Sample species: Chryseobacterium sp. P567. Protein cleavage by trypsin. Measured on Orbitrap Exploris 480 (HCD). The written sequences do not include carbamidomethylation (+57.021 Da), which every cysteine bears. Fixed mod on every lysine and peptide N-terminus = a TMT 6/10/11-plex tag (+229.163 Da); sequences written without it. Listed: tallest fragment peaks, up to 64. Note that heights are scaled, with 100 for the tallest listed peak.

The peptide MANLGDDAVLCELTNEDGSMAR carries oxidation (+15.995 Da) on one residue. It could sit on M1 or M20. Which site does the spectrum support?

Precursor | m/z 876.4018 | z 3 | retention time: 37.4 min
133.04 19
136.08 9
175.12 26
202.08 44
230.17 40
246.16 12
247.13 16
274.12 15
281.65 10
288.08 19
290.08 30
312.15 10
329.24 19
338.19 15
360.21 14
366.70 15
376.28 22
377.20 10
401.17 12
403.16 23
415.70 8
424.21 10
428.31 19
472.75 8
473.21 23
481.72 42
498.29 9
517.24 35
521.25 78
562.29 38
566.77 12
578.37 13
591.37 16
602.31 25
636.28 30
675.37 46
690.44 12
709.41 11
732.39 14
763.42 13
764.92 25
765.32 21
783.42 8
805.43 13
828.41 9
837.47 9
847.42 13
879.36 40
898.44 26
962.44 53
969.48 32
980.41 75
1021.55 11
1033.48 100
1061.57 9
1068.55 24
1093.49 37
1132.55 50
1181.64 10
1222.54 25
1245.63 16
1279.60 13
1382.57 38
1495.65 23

The modification resides on M1; written in full, M(ox)ANLGDDAVLCELTNEDGSMAR. The site that agrees with y5 at 521.25, y9 at 980.41 and b8 at 1033.48 is M1 and not M20.

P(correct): 99%
Peak labels:
1033.48	b8
521.25	y5
980.41	y9
962.44	b7
1132.55	b9
675.37	b4
879.36	y8
230.17	whole tag
1382.57	y12
562.29	b3
1093.49	y10
969.48	b8-64
290.08	internal-CE
636.28	y6
175.12	y1
898.44	b7-64
1222.54	y11
1068.55	b9-64
1495.65	y13
403.16	internal-LCE
765.32	y7
288.08	internal-GDD
133.04	imm. C(cam)
1245.63	b10
274.12	internal-LC
732.39	b5
847.42	b6
246.16	y2
401.17	internal-LGDD
1181.64	b10-64
377.20	b1
498.29	b3-64
783.42	b6-64